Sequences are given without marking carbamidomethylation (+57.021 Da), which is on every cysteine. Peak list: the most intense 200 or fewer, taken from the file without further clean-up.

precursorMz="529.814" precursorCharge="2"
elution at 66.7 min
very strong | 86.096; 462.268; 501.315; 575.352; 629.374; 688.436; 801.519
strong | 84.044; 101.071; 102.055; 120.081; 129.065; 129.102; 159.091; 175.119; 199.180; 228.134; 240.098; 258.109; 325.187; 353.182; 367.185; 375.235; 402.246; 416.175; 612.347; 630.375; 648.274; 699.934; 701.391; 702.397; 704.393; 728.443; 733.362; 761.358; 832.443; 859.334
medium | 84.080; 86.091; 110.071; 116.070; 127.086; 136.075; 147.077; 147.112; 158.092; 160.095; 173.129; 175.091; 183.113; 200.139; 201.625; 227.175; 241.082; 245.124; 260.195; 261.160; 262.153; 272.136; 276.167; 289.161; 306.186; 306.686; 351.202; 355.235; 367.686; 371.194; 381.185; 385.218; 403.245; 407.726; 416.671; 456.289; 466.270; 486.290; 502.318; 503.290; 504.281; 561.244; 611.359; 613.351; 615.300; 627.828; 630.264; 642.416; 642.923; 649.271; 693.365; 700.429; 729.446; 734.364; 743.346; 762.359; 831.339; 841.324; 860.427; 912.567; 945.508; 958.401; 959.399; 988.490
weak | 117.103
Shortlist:
1. EQILLSLSR (0.99)
PTMs: none
Explained intensity: 39%
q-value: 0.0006
Source protein: Transmembrane protein (TGME49_240570, S8GQ73)
Protein positions: 35-43
Species: Toxoplasma gondii
Neutral mass: 1057.613 Da
Residues whose order the peaks leave open: E1-Q2
Interpreted peaks: 175.119 is y1 | 262.153 is y2 | 375.235 is y3 | 462.268 is y4 | 575.352 is y5 | 688.436 is y6 | 801.519 is y7 | 258.109 is b2 | 371.194 is b3 | 158.092 is y1-NH3 | 245.124 is y2-NH3 | 456.289 is y8-H2O^2 | 240.098 is b2-H2O | 241.082 is b2-NH3 | 353.182 is b3-H2O | 466.270 is b4-H2O | 102.055 is a1 | 355.235 is internal QIL | 84.044 is imm(E-H2O) | 86.096 is imm(L/I) | 101.071 is imm(Q)

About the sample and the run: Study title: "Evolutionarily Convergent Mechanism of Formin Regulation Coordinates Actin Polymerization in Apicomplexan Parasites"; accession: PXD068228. Sample: Toxoplasma gondii ME49. Conditions of this sample: strain: ME49; extract: in-gel tryptic digest. The sample was digested using trypsin. Instrument | Orbitrap Eclipse.